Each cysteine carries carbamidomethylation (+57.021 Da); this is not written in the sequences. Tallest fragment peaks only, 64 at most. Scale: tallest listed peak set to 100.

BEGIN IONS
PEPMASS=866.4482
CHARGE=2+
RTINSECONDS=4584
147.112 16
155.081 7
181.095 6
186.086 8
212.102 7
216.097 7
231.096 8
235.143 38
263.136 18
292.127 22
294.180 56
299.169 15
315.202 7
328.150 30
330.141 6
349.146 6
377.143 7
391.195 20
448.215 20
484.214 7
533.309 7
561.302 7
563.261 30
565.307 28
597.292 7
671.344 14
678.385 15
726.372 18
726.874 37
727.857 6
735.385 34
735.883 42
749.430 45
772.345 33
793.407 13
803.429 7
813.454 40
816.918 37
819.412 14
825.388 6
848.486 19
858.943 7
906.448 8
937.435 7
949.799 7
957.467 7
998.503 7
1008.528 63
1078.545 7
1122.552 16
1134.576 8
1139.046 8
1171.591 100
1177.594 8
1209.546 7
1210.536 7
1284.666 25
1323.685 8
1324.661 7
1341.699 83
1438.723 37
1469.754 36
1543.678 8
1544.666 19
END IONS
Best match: VYQGLYCVAIRDFK
Confidence in the match: 99%
Next best: none
Mods: only the fixed ones | Elemental formula: C80H122N20O21S | Calculated mass: 1730.8814 Da | Precursor error: +0.3 ppm | Share of listed intensity explained: 70% | Bonds covered: 13 of 13 | From protein: 26S proteasome non-ATPase regulatory subunit 6 (PSMD6, Q15008) | Position in protein: 182-195 | Organism: Homo sapiens | Order not fixed by the main ion series: none
Marked peaks: 147.11: y1; 186.09: int(QG); 235.14: a2; 263.14: b2; 292.13: int(YQ); 294.18: y2; 299.17: int(QGL); 391.20: b3; 448.22: b4; 533.31: a5; 561.30: b5; 565.31: y4; 671.34: y11++; 678.39: y5; 726.37: y12-H2O++; 726.87: y12-NH3++; 735.39: y12++; 735.88: y12++ isotope; 749.43: y6; 793.41: b13++; 816.92: y13++; 848.49: y7; 1008.53: y8; 1171.59: y9; 1284.67: y10; 1323.69: b11; 1324.66: y11-NH3; 1341.70: y11; 1438.72: b12; 1469.75: y12

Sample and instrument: In terms of species, the sample is from Homo sapiens. Experimental condition: strain: NB4; material: cells; medium: RPMI-1640; method: label-free nanoLC-MS/MS, Q Exactive, Top10 HCD. Peptides were generated by digestion with trypsin. Fragmentation used: HCD.